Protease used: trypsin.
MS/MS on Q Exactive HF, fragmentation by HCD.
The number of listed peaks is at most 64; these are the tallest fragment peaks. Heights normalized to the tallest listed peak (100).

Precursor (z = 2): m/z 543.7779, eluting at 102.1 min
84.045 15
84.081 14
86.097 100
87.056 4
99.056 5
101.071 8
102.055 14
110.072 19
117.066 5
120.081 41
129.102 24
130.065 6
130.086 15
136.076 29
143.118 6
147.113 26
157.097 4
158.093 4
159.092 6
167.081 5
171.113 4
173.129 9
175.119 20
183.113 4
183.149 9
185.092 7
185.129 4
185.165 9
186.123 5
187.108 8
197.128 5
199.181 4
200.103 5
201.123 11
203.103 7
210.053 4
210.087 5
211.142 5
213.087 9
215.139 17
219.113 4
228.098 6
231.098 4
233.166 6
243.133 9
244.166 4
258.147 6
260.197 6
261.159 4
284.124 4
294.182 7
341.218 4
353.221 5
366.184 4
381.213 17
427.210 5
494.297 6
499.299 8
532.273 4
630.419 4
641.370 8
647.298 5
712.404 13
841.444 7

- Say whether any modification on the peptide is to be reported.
  No modification to report.

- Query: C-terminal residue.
  It is lysine (K).

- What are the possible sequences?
  GSTEAFLSFK
Confidence in the match: 99%
Close rivals: -

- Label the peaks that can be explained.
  {"86.097": "L/I immonium", "120.081": "F immonium", "147.113": "y1", "129.102": "y1-H2O", "381.213": "y3", "84.045": "E-H2O immonium", "130.086": "y1-NH3", "84.081": "K-NH3 immonium", "102.055": "E immonium", "712.404": "y6", "641.370": "y5", "294.182": "y2", "841.444": "y7", "228.098": "b3-H2O", "494.297": "y4", "117.066": "a2"}

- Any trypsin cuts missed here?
  It has none.